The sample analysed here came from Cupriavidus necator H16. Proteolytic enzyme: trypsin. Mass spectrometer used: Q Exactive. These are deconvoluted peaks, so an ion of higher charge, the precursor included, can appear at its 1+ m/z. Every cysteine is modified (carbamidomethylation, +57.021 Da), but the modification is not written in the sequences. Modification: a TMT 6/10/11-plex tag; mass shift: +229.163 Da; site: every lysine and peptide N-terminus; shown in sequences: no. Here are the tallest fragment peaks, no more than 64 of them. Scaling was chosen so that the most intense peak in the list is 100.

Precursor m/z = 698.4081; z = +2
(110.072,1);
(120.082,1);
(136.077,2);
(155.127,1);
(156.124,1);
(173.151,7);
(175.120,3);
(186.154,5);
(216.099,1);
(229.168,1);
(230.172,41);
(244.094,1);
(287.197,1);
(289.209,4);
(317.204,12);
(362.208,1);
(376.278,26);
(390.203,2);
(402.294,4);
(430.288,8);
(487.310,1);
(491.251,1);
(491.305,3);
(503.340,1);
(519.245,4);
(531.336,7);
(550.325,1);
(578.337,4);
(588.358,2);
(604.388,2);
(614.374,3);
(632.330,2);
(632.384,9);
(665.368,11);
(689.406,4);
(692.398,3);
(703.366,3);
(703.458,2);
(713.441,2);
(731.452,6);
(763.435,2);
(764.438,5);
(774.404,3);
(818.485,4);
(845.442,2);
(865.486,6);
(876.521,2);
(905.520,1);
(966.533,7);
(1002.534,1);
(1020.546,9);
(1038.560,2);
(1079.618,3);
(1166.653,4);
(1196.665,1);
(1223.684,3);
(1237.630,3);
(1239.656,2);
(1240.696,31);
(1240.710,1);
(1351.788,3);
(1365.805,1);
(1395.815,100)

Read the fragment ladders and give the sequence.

The precursor appears at m/z 698.4081 with charge 2+; its neutral mass is 1394.802 Da.

y ladder from the C-terminus, baseline water + proton = 19.018:
y1 376.278: +357.260 = K(+229.16)
y2 491.305: +115.027 = D
y3 578.337: +87.032 = S
y4 665.368: +87.031 = S
y5 764.438: +99.070 = V
y6 865.486: +101.048 = T
y7 966.533: +101.047 = T
y8 1079.618: +113.085 = L/I
From: last y ion; to: whole peptide (MH+); difference: 316.19 = S with the terminal +229.16

b series read N-terminus first; origin at a proton (1.007):
b1 317.204: +316.197 = S with the terminal +229.16
b2 430.288: +113.084 = L/I
b3 531.336: +101.048 = T
b4 632.384: +101.048 = T
b5 731.452: +99.068 = V
b6 818.485: +87.033 = S
b7 905.520: +87.035 = S
b8 1020.546: +115.026 = D
Beyond the last b ion, up to the whole peptide (MH+, less water): 357.25 = K(+229.16)

The peptide SLTTVSSDK is the match, with a theoretical mass of 1394.802 Da. The steps do not tell L from I, so the letters chosen there are not shown by the ladders.

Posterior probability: 99%
Fragment assignments: 230.17 = tag ion, 289.21 = a1, 317.20 = b1, 376.28 = y1, 402.29 = a2, 430.29 = b2, 491.31 = y2, 503.34 = a3, 531.34 = b3, 578.34 = y3, 604.39 = a4, 614.37 = b4-H2O, 632.38 = b4, 665.37 = y4, 689.41 = parent-H2O 2+, 703.46 = a5, 713.44 = b5-H2O, 731.45 = b5, 764.44 = y5, 818.49 = b6, 865.49 = y6, 905.52 = b7, 966.53 = y7, 1002.53 = b8-H2O, 1020.55 = b8, 1079.62 = y8, 1395.82 = parent